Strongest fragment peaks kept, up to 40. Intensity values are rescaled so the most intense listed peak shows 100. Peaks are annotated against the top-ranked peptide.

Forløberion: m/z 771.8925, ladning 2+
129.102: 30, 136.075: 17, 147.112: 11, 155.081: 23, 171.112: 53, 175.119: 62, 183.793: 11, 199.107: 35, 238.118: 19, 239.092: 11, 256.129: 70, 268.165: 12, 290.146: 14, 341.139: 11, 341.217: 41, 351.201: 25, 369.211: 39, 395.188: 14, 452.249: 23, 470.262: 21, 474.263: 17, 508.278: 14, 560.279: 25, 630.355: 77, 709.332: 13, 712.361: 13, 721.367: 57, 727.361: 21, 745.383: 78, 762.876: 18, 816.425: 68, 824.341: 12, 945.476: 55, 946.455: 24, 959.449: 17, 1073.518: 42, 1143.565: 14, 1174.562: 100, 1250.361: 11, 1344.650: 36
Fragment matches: 175.119: y1, 290.146: y2, 474.263: y4, 630.355: y6, 745.383: y7, 816.425: y8, 945.476: y9, 1073.518: y10, 1174.562: y11, 721.367: y14^2, 199.107: b2, 256.129: b3, 369.211: b4, 470.262: b5, 727.361: b7, 712.361: y14-H2O^2, 238.118: b3-H2O, 351.201: b4-H2O, 452.249: b5-H2O, 171.112: a2, 341.217: a4, 762.876: p-H2O^2, 155.081: int PG, 268.165: int PGL
Candidate peptides:
1. TPGLTQEAN[+0.9840]GVAIDR, near certain
Elemental formula: C64H107N19O25 | Precursor mass error: +1.2 ppm | Bond coverage: 12 of 14 | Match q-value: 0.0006 | Observed mass: 1541.770 Da

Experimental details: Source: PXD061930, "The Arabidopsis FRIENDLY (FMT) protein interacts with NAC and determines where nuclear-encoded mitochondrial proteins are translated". The sample is from Arabidopsis thaliana. Sample conditions: material: seedlings; time: 8 days growth, 6 h biotin labelling; medium: liquid medium; extract: streptavidin-purified biotinylated proteins, on-bead trypsin digest. The sample was digested using trypsin. For these measurements the instrument was Q Exactive Plus.